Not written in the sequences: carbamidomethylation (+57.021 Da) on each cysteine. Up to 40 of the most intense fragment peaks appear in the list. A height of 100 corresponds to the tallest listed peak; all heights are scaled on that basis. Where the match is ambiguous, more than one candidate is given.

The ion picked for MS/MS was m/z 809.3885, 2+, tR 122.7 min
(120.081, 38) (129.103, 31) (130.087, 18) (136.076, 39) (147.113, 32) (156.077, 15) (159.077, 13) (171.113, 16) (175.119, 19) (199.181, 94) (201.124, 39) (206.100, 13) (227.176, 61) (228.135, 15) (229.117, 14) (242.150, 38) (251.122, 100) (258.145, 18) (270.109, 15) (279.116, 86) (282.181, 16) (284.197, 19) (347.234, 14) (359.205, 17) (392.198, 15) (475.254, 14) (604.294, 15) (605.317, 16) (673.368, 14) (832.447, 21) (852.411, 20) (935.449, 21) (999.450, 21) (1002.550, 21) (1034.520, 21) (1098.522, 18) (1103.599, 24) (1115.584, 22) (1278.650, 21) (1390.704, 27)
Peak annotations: Imm-F 120.081 | y1-H2O 129.103 | y1-NH3 130.087 | y1 147.113 | a2 251.122 | y2-H2O 258.145 | b2 279.116 | b3 392.198 | y4 475.254 | y5 604.294 | y7 852.411 | y8-CH4SO 935.449 | y8 999.450 | y9-CH4SO 1034.520 | y9 1098.522
Peptide matches:
- MFIQVM(+15.99)TFEQAEK, probability 0.99
Modified residues: oxidation on M6 | Chemical formula: C72H112N16O22S2 | Intensity explained: 43% | Cleavages seen: 8 of 12 | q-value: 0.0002 | Measured neutral mass: 1616.762 Da | Stretches of unproven order: M1-F2, T7-F8, Q10-E12

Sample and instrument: The study's record names Caenorhabditis elegans and Homo sapiens. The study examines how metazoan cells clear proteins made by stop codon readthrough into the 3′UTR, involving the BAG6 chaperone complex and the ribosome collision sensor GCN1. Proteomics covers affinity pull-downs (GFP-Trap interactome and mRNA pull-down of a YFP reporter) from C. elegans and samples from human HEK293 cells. The digestion used trypsin. MS/MS on Q Exactive HF, fragmentation by HCD.